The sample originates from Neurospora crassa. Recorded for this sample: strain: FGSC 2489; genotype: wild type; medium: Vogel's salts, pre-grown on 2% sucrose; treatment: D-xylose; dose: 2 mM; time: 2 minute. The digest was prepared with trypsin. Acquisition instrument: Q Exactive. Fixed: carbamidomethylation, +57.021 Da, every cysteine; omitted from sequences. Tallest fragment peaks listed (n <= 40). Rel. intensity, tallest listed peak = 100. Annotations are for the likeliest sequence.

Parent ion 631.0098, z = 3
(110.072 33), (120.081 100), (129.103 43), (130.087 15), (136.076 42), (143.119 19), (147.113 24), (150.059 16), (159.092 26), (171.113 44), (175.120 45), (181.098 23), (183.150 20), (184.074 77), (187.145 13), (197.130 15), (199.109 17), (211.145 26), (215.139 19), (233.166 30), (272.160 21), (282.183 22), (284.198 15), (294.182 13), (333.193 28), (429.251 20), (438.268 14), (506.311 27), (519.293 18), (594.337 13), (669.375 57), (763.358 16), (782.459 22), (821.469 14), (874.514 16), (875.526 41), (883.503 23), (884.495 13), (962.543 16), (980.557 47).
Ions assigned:
y1: 175.12
y4: 506.31
y5: 669.38
y6: 782.46
y7: 883.50
y8: 980.56
y8-H2O: 962.54
a2: 233.17
immonium F: 120.08
immonium Y: 136.08
Peptide matches:
- FIGM(ox)SFVLPTIYFIAR (90%)
Precursor mass error: -2.0 ppm; Explained intensity: 37%; Bond coverage: 6 of 15; Source protein: Electron transfer protein 1 (NCU04817, Q7S6L8); Location: 190-205; Observed mass: 1890.008 Da